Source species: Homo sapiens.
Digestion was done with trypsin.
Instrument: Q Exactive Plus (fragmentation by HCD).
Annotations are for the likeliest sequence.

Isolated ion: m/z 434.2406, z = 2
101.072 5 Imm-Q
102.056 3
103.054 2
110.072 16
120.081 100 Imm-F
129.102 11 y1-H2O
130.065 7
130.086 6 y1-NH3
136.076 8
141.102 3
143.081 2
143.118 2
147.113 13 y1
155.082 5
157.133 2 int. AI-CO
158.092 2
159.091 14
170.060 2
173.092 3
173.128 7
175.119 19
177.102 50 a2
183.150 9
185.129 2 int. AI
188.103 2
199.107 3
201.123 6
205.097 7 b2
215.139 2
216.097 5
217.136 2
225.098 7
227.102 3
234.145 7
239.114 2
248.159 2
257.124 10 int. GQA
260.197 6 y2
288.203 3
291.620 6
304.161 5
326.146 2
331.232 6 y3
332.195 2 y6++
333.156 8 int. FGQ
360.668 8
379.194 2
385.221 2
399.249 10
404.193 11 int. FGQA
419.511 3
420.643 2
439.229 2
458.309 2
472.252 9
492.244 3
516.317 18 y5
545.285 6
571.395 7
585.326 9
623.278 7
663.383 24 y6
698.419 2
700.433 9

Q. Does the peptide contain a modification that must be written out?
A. No modifications to list.

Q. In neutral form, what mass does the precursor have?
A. A neutral mass of 866.467 Da follows from (m/z − 1.00728) × 2.

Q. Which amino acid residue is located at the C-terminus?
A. Lysine (K)

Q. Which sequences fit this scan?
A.
1. GFFGQAIK: 98%

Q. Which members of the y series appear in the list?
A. y1, y2, y3, y5 and y6.